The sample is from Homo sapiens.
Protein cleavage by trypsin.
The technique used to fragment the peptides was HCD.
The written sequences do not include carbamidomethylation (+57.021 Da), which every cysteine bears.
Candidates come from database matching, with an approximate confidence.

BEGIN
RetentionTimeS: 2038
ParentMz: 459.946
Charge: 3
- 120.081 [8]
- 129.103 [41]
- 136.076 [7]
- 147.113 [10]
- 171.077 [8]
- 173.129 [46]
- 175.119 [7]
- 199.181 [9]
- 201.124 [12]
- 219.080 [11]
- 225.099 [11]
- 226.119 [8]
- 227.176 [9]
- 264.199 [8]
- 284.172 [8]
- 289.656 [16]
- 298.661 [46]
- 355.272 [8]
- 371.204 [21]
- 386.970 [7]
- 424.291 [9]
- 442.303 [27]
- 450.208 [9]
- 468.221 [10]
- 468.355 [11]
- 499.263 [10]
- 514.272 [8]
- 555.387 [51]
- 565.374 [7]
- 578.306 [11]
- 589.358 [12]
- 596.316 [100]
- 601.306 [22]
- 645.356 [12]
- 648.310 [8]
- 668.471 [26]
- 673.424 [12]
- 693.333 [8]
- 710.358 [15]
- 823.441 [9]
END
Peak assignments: y1-18 129.10; y1 147.11; a2 173.13; IL-28 internal 199.18; b2 201.12; SH internal 225.10; PQ internal 226.12; IL internal 227.18; y2 284.17; y5-18^2+ 289.66; y5^2+ 298.66; LKI internal 355.27; y3 371.20; b4-18 424.29; b4 442.30; PQSH internal 450.21; LKIL internal 468.36; y4 499.26; b5 555.39; y5-18 578.31; y10^2+ 589.36; y5 596.32; b6 668.47; y6-17 693.33; y6 710.36; y7 823.44
Proposed peptide: SLKILLNPQSHK - 99%
Modified residues: none
Formula: C62H108N18O17
Residues the ladder does not order: S1-L2, K3-I4